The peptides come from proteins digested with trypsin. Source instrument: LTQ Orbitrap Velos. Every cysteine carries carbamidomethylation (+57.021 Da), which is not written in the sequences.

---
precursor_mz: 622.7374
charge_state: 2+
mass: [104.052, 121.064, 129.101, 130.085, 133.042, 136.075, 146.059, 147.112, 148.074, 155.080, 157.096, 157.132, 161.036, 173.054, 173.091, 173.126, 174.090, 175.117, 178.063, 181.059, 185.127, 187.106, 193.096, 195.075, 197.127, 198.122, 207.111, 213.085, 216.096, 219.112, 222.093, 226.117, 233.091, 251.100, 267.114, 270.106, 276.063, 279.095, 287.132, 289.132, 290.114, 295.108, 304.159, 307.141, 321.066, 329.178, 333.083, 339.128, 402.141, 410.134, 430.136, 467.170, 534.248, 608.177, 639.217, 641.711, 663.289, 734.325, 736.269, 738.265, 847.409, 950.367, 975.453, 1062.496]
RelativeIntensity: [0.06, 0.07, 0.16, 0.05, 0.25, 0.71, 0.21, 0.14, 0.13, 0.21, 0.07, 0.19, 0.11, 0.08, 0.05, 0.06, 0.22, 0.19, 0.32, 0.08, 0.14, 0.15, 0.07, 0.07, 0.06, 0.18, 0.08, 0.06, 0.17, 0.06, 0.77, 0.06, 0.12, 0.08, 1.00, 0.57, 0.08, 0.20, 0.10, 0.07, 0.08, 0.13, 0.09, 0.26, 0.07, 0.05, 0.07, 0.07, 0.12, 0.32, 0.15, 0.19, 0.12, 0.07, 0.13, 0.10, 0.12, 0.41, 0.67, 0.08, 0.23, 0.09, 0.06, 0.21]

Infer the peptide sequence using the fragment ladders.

At charge 2+, a precursor m/z of 622.7374 gives a neutral mass of 1243.460 Da.

For the y series, read from the C-terminus and start from water plus a proton (19.018):
y1 147.112: +128.094 = K
y2 307.141: +160.029 = C(+57.02)
y3 467.170: +160.029 = C(+57.02)
y5 639.217: +172.047 = maybe D + G; order not shown
y6 736.269: +97.052 = P
y8 950.367: +214.098 = maybe D + V; order not shown
Delta mass, final y ion to intact peptide (MH+): 294.10 = maybe F + M(+15.99), or M + Y; order not shown

Take a proton (1.007) as the start and read the b series from the N-terminus:
b2 295.108: +294.101 = maybe F + M(+15.99), or M + Y; order not shown
b3 410.134: +115.026 = D

Across the two ladders, b 410.134 to the complement of y 736.269: 99.07 = V

That gives {294.101}DVP{172.047}CCK; these steps do not settle the rest.

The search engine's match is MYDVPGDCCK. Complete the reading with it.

294.101: MY, 294.104 by calculation
172.047: GD, 172.048 by calculation
Calculated mass 1243.467 Da; observed 1243.460 Da.

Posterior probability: 0.99
Marked peaks: 104.052 (M immonium), 129.101 (y1-H2O), 130.085 (y1-NH3), 133.042 (C(cam) immonium), 136.075 (Y immonium), 147.112 (y1), 267.114 (a2), 270.106 (PGD internal), 289.132 (y2-H2O), 290.114 (y2-NH3), 295.108 (b2), 307.141 (y2), 333.083 (GDC internal), 410.134 (b3), 430.136 (PGDC internal), 467.170 (y3), 639.217 (y5), 736.269 (y6), 950.367 (y8)